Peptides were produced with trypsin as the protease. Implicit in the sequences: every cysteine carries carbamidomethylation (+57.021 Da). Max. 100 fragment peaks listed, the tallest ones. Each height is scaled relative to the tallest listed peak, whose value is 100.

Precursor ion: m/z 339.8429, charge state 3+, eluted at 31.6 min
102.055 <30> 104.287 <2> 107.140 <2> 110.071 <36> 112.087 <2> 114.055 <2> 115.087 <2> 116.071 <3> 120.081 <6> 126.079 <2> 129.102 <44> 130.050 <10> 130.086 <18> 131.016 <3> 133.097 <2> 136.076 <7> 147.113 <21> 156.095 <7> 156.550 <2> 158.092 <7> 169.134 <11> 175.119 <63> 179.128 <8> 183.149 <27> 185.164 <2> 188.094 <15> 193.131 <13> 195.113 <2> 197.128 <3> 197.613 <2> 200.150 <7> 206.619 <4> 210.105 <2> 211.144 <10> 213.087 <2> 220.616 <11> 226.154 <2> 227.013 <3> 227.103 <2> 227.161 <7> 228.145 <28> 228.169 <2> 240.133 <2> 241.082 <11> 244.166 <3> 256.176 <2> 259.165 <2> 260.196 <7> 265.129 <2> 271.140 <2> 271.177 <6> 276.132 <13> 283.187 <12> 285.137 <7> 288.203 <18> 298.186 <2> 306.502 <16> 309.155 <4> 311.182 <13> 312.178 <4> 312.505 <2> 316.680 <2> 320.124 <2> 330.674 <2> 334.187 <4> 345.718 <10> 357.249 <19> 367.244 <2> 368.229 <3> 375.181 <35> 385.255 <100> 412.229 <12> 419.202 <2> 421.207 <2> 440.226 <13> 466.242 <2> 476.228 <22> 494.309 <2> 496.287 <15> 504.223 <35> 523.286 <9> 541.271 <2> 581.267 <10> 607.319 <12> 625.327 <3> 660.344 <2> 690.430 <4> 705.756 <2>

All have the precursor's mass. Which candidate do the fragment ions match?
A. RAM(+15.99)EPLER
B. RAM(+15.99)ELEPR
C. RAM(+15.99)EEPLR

Best fit: C

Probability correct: 0.98
Peak labels: [(175.119, "y1"), (288.203, "y2"), (385.255, "y3"), (193.131, "y3(2+)"), (228.145, "b2"), (375.181, "b3"), (188.094, "b3(2+)"), (504.223, "b4"), (158.092, "y1-17"), (271.177, "y2-17"), (367.244, "y3-18"), (368.229, "y3-17"), (496.287, "y4-18"), (625.327, "y5-18"), (311.182, "b3-64"), (440.226, "b4-64"), (200.150, "a2"), (476.228, "a4"), (102.055, "imm. E"), (112.087, "imm. R-17")]